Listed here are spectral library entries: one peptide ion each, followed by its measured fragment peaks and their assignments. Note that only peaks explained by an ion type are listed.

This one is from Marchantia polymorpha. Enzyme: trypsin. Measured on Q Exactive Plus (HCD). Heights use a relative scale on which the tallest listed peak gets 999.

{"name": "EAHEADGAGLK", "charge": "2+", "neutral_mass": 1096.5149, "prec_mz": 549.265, "peak_list": [[102.055, 31, "a1"], [110.071, 382, "imm. H"], [129.102, 292, "y1-H2O"], [130.086, 238, "y1-NH3"], [147.113, 385, "y1"], [173.092, 93, "a2"], [183.076, 30, "b2-H2O"], [209.103, 51, "int(AH)"], [249.098, 31, "int(HE-H2O)"], [260.196, 85, "y2"], [267.108, 88, "int(HE)"], [317.218, 105, "y3"], [320.134, 255, "b3-H2O"], [338.145, 260, "b3"], [445.276, 171, "y5"], [449.226, 999, "y9++"], [453.173, 27, "int(HEAD)"], [467.188, 69, "b4"], [484.746, 130, "y10++"], [520.217, 37, "b5-H2O"], [540.259, 782, "precursor-H2O++"], [560.300, 68, "y6"], [631.340, 340, "y7"], [635.242, 44, "b6-H2O"], [653.247, 55, "b6"], [710.281, 38, "b7"], [742.368, 36, "y8-H2O"], [760.383, 445, "y8"], [781.308, 41, "b8"], [820.322, 119, "b9-H2O"], [838.325, 123, "b9"], [897.435, 69, "y9"], [923.414, 31, "a10"], [951.406, 43, "b10"]]}
Match confidence: 0.99

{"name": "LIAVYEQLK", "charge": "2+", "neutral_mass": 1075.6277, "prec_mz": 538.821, "peak_list": [[101.071, 62, "imm. Q"], [102.055, 54, "imm. E"], [129.102, 188, "y1-H2O"], [130.086, 88, "y1-NH3"], [136.075, 184, "imm. Y"], [143.118, 120, "int(AV-CO)"], [147.112, 161, "y1"], [157.133, 49, "int(IA-CO)"], [171.112, 63, "int(AV)"], [185.128, 36, "int(IA)"], [199.180, 999, "a2"], [227.175, 353, "b2"], [242.150, 131, "int(QL)"], [260.196, 41, "y2"], [293.114, 58, "int(YE)"], [298.211, 111, "b3"], [334.175, 37, "int(AVY)"], [388.254, 77, "y3"], [421.171, 85, "int(YEQ)"], [463.219, 37, "int(AVYE)"], [517.296, 57, "y4"], [680.359, 275, "y5"], [779.423, 152, "y6"], [832.455, 43, "y7-H2O"], [850.464, 785, "y7"], [963.546, 58, "y8"]]}
Match confidence: 0.99

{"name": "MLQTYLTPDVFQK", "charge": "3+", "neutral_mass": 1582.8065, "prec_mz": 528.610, "peak_list": [[101.071, 195, "imm. Q"], [104.053, 266, "imm. M"], [120.081, 630, "imm. F"], [129.102, 304, "y1-H2O"], [130.086, 201, "y1-NH3"], [136.075, 465, "imm. Y"], [147.112, 351, "y1"], [185.091, 94, "int(PD-CO)"], [212.102, 166, "int(QT-H2O)"], [213.086, 282, "int(PD)"], [217.136, 458, "a2"], [230.113, 119, "int(QT)"], [242.148, 94, "int(LQ)"], [245.131, 116, "b2"], [257.161, 115, "y2-H2O"], [258.144, 122, "y2-NH3"], [275.170, 111, "y2"], [276.132, 137, "int(FQ)"], [312.154, 287, "int(PDV)"], [367.196, 837, "y6++"], [373.190, 141, "b3"], [378.200, 133, "int(TYL)"], [422.239, 281, "y3"], [456.225, 132, "b4-H2O"], [474.238, 126, "b4"], [521.308, 278, "y4"], [587.282, 108, "int(PDVFQ)"], [636.329, 254, "y5"], [637.302, 143, "b5"], [733.385, 999, "y6"], [834.431, 127, "y7"]]}
Match confidence: 0.99